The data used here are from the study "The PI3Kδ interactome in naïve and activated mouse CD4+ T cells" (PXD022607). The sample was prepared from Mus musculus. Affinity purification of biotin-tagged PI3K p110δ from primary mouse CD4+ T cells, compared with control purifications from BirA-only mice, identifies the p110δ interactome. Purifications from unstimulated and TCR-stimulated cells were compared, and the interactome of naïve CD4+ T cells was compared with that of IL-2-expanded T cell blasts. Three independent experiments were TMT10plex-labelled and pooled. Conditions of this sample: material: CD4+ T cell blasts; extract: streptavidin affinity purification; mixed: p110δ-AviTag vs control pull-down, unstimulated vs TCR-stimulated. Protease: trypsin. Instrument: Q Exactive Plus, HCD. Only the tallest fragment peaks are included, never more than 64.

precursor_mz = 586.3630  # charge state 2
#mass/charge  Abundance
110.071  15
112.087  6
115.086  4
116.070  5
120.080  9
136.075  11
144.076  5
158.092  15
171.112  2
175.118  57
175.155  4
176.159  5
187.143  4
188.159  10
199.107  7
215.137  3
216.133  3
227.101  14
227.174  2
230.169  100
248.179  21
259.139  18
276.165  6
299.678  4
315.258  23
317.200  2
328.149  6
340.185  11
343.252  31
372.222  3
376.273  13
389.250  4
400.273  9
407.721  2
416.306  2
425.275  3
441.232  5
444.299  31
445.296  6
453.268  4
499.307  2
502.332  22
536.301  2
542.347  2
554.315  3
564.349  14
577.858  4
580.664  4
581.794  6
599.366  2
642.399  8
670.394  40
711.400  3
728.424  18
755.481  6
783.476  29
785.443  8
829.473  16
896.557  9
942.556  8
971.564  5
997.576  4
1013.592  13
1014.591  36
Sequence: (tmt)-ITPELLTR 0.99
Explained intensity: 68%
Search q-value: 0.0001
Protein: Hexokinase-1 (Hk1, P17710)
Organism: Mus musculus
Stretches of unproven order: P3-E4
Fragment matches:
230.169 intact tag
175.118 y1
670.394 b4
444.299 b2
343.252 b1
783.476 b5
315.258 a1
502.332 y4
259.139 y2-NH3
728.424 y6
829.473 y7
158.092 y1-NH3
227.101 internal PE
340.185 internal PEL
896.557 b6
642.399 a4
199.107 internal TP
755.481 a5
328.149 internal TPE
112.087 imm. R-NH3
276.165 y2
441.232 internal TPEL
389.250 y3
453.268 internal PELL
187.143 internal LT-CO
711.400 y6-NH3
554.315 internal PELLT
372.222 y3-NH3
215.137 internal LT
171.112 internal TP-CO
416.306 a2
227.174 internal LL